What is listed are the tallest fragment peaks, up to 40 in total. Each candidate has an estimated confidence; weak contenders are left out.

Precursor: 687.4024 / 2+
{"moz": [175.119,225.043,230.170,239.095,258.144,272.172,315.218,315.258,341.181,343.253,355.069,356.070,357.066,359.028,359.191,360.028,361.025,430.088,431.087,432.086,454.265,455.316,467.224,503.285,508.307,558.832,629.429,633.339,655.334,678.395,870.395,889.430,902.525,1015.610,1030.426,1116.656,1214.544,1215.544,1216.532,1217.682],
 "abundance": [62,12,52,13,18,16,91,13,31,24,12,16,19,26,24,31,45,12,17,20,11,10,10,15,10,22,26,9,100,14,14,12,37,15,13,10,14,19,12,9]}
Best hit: SGLTISADK[+229.1629]PR
P(correct): 99%
Modifications: a TMT 6/10/11-plex tag on K9; Molecular formula: C56[13C]4H105N16[15N]O19; Calculated mass: 1372.7877 Da; Precursor mass error: +1.8 ppm; Intensity explained: 37%; Cleavages seen: 6 of 10; Protein's organism: Oceanidesulfovibrio marinus; Residues whose order the peaks leave open: S1-L3, S6-D8
Interpreted peaks: 175.119 -> y1; 230.170 -> cleaved tag; 902.525 -> y6; 341.181 -> b4-H2O; 629.429 -> y3; 359.191 -> b4; 558.832 -> y8 2+; 258.144 -> b3; 272.172 -> y2; 1015.610 -> y7; 678.395 -> p-H2O 2+; 454.265 -> b5-H2O; 1116.656 -> y8; 508.307 -> y7 2+

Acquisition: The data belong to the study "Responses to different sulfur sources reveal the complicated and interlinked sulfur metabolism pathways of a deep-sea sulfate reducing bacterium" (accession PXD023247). Derived from Oceanidesulfovibrio marinus. The sample: run type: fraction series; strain: CS1; material: cells. The protease used was trypsin. MS instrument: Q Exactive Plus | fragmentation: HCD.